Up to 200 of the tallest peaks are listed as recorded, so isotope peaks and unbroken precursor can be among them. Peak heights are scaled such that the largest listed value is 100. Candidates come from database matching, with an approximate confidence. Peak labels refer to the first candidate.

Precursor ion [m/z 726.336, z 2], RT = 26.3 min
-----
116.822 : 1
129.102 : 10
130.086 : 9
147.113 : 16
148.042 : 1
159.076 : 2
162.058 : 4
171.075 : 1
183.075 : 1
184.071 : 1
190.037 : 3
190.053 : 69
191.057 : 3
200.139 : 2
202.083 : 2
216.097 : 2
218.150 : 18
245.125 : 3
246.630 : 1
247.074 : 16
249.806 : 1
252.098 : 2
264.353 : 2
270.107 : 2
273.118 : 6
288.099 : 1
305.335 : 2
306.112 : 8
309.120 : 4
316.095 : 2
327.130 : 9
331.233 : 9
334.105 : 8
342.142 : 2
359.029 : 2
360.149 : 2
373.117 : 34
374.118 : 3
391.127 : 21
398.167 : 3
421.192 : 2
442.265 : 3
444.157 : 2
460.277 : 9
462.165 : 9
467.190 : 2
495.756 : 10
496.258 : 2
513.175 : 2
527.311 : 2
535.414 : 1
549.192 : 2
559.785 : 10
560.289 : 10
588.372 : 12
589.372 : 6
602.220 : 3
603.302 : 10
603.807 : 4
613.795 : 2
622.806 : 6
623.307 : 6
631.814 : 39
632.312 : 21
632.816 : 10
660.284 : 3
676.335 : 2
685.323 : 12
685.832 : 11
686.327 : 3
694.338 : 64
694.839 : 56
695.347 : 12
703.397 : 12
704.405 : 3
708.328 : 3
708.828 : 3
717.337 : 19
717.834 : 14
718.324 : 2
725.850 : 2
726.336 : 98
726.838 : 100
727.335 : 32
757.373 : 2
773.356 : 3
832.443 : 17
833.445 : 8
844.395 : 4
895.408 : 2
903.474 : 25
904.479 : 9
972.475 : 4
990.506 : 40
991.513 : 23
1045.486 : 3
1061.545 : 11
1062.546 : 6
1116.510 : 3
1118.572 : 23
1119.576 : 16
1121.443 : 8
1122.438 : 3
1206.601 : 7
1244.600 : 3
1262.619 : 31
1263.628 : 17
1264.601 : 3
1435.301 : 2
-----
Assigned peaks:
| m/z | ion |
|---|---|
| 147.113 | y1 +K |
| 218.150 | y2 +A |
| 331.233 | y3 +L |
| 460.277 | y4 +E |
| 588.372 | y5 +K |
| 703.397 | y6 +D |
| 832.443 | y7 +E |
| 903.474 | y8 +A |
| 990.506 | y9 +S |
| 495.756 | y9++ |
| 1061.545 | y10 +A |
| 1118.572 | y11 +G |
| 559.785 | y11++ |
| 603.302 | y12++ +S |
| 1262.619 | y13 +G |
| 631.814 | y13++ |
| 190.053 | b1 +[+42.0106]-M[+15.9949] |
| 247.074 | b2 +G |
| 334.105 | b3 +S |
| 391.127 | b4 +G |
| 462.165 | b5 +A |
| 549.192 | b6 +S |
| 1121.443 | b11 |
| 129.102 | y1-H2O |
| 130.086 | y1-NH3 |
| 200.139 | y2-H2O |
| 442.265 | y4-H2O |
| 1244.600 | y13-H2O |
| 622.806 | y13-H2O++ |
| 623.307 | y13-NH3++ |
| 183.075 | b2-CH4SO |
| 270.107 | b3-CH4SO |
| 316.095 | b3-H2O |
| 327.130 | b4-CH4SO |
| 373.117 | b4-H2O |
| 398.167 | b5-CH4SO |
| 444.157 | b5-H2O |
| 602.220 | b7-H2O |
| 162.058 | a1 |
| 306.112 | a3 |
| 694.338 | prec-CH4SO++ |
| 717.337 | prec-H2O++ |
| 726.336 | prec++ |
| 159.076 | int AS |
| 184.071 | int GSG-H2O |
| 202.083 | int GSG |
| 216.097 | int SGA |
| 273.118 | int GSGA |
| 191.057 | b1 iso1 |
| 374.118 | b4-H2O iso1 |
| 496.258 | y9++ iso1 |
| 560.289 | y11++ iso1 |
| 589.372 | y5 iso1 |
| 603.807 | y12++ iso1 |
| 632.312 | y13++ iso1 |
| 632.816 | y13++ iso2 |
| 694.839 | prec-CH4SO++ iso1 |
| 695.347 | prec-CH4SO++ iso2 |
| 704.405 | y6 iso1 |
| 717.834 | prec-H2O++ iso1 |
| 726.838 | prec++ iso1 |
| 727.335 | prec++ iso2 |
| 833.445 | y7 iso1 |
| 904.479 | y8 iso1 |
| 991.513 | y9 iso1 |
| 1062.546 | y10 iso1 |
| 1119.576 | y11 iso1 |
| 1122.438 | b11 iso1 |
| 1263.628 | y13 iso1 |
Likeliest peptide: [+42.0106]-M[+15.9949]GSGASAEDKELAK
Posterior probability: 99%
PTMs: acetylation on the N-terminus and oxidation on M1
Monoisotopic mass: 1450.6610 Da
Intensity explained: 90%
Backbone bonds with an ion: 13 of 13
Species: Homo sapiens
Observed mass: 1450.657 Da
Order not shown by the fragments: none

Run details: The sample comes from Homo sapiens. Protease for the digest: trypsin. Precursors were fragmented using HCD.